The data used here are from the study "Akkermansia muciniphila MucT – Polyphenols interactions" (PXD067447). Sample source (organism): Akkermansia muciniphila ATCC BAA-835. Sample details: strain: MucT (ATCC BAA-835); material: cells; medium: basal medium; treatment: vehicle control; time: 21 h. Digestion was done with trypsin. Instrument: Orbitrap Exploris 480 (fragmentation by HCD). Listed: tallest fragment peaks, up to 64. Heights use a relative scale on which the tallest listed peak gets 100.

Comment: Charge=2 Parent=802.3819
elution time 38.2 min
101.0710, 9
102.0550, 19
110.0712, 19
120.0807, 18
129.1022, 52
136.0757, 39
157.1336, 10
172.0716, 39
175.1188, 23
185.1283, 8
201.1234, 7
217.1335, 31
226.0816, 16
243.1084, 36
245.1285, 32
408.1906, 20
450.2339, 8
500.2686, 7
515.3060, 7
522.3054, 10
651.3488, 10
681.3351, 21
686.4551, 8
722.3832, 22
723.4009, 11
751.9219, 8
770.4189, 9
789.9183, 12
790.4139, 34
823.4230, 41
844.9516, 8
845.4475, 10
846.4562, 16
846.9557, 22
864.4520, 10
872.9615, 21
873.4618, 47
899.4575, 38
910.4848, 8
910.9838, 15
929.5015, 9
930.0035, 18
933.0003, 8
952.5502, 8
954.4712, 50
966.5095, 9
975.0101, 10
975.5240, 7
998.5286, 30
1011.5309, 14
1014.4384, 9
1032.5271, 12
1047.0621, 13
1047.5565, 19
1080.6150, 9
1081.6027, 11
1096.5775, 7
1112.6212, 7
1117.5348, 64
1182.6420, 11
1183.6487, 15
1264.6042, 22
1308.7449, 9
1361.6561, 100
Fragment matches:
ion	m/z
E immonium	102.0550
F immonium	120.0807
Y immonium	136.0757
b2	172.0716
y1	175.1188
internal PF-28	217.1335
b3-17	226.0816
b3	243.1084
internal PF	245.1285
internal PFY	408.1906
y4	522.3054
y5	651.3488
y11^2	681.3351
y6	722.3832
y7	823.4230
y8	954.4712
y9	1117.5348
y10	1264.6042
y11	1361.6561
Candidate peptides:
* NGAPFYMTAEAYIR | 99%
Theoretical neutral mass: 1602.7501 Da
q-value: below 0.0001
Protein match: AsmA-like C-terminal domain-containing protein (Amuc_1639, B2UM15)
Protein's organism: Akkermansia muciniphila
Measured neutral mass: 1602.749 Da
Probable co-eluting peptide: VRLTNGEEVIAYIGGEGHNLQEHSIVLVR/4 at m/z 801.43, with y6 686.4551, b7 770.4189, b8 899.4575, b9 998.5286, y9 1080.6150, b11 1182.6420